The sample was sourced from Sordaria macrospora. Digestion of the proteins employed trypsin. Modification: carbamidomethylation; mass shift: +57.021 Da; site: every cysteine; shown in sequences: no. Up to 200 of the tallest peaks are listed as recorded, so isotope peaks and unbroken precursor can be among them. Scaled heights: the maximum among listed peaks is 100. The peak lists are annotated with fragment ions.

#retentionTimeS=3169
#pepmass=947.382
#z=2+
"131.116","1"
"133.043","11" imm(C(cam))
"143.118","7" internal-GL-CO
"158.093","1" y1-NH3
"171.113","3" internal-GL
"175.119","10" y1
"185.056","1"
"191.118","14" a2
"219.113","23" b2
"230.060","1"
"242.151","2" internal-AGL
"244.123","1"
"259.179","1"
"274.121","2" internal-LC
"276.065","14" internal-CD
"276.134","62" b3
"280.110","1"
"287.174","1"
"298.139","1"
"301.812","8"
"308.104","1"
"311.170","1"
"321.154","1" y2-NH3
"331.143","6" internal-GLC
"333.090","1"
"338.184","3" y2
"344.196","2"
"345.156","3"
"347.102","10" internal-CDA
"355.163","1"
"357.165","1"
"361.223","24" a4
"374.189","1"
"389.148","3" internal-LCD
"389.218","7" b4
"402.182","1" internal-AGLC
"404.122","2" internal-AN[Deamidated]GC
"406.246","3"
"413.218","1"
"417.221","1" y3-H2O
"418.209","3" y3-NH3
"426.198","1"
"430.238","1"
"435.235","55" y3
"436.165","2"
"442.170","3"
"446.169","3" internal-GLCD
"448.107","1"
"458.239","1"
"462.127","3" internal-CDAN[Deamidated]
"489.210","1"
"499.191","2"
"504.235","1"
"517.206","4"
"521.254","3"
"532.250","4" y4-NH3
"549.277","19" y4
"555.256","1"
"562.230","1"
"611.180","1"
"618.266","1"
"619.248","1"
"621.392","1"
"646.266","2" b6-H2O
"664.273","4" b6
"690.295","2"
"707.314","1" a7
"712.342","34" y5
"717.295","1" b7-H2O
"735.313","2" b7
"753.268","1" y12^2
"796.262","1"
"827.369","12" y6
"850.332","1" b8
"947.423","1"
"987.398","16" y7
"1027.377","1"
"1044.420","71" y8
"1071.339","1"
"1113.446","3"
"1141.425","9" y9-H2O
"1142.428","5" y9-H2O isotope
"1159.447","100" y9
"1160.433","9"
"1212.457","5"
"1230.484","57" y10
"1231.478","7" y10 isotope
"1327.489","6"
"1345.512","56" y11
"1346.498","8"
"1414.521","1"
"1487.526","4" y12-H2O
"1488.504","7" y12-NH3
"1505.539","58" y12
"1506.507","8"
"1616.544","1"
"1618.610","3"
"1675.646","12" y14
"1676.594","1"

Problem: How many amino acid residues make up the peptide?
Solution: 16 residues long.

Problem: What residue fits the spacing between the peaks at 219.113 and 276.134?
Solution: Gap 57.021: glycine (G), residue mass 57.021.

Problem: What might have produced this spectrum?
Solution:
#1 FAGLCDAN[Deamidated]GCDYNPYR, probability 99%

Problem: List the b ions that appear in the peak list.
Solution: b2, b3, b4, b6, b7 and b8.

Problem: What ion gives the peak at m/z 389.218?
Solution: The peak at m/z 389.218 belongs to b4, i.e. the first 4 residues (FAGL), charge 1+.

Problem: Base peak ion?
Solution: At m/z 1159.447 the ion is y9, which denotes the last 9 residues (NGCDYNPYR), charge 1+.

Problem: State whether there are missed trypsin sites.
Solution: It has none.